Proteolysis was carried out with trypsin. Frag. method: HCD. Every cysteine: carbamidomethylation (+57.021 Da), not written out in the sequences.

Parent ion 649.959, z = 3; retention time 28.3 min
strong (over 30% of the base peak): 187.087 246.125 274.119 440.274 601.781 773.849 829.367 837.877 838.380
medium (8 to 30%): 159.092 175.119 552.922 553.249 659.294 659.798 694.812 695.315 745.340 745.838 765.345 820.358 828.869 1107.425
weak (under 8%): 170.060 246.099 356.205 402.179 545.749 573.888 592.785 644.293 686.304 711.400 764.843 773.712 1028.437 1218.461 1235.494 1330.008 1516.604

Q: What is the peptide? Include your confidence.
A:
1. SWQGTADGGMMDRDHKR - firm

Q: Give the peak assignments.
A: 159.092 imm(W) | 175.119 y1 | 246.125 a2 | 274.119 b2 | 356.205 y5(2+) | 402.179 b3 | 440.274 y3 | 601.781 y10(2+) | 659.294 y11(2+) | 659.798 y11(2+) isotope | 686.304 y12-NH3(2+) | 694.812 y12(2+) | 695.315 y12(2+) isotope | 711.400 y5 | 745.340 y13(2+) | 745.838 y13(2+) isotope | 764.843 y14-H2O(2+) | 773.849 y14(2+) | 828.869 y15-H2O(2+) | 829.367 y15-NH3(2+) | 837.877 y15(2+) | 838.380 y15(2+) isotope

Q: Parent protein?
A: Scaffold attachment factor B1 (SAFB, Q15424), residues 832 to 848.

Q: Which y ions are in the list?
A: y1, y3, y5, y10, y11, y12, y13, y14 and y15.

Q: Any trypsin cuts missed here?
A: Missed cleavage count: 2; located after R13 and K16.